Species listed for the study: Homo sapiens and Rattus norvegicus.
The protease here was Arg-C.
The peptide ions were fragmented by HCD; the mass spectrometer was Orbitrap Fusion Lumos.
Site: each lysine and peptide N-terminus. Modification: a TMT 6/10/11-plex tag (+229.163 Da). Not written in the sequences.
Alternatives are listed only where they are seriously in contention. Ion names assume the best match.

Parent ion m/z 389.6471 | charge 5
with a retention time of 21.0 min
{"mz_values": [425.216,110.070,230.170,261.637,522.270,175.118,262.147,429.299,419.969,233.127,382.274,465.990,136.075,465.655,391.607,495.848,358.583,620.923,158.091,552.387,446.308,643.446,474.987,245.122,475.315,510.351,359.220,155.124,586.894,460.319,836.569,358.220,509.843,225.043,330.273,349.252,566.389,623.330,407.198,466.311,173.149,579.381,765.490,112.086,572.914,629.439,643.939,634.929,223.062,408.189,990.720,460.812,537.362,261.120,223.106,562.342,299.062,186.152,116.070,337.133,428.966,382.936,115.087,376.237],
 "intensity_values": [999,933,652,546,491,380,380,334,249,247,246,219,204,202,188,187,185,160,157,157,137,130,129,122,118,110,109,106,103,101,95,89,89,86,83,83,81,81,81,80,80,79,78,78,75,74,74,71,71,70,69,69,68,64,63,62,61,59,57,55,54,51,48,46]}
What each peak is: {"175.118": "y1", "262.147": "y2", "425.216": "y3", "522.270": "y4", "261.637": "y4++", "359.220": "b1", "537.362": "b3++", "358.583": "b3+++", "586.894": "b4++", "391.607": "b4+++", "643.446": "b5++", "429.299": "b5+++", "474.987": "b6+++", "158.091": "y1-NH3", "245.122": "y2-NH3", "407.198": "y3-H2O", "408.189": "y3-NH3", "634.929": "b5-NH3++", "110.070": "H immonium", "112.086": "R-NH3 immonium", "136.075": "Y immonium", "230.170": "intact tag"}
Candidate: EKKVIHPYSR
ID confidence: very strong
Next best: nothing close
Modified residues: only the fixed ones
Error: +3.4 ppm
Bonds covered: 8 of 9
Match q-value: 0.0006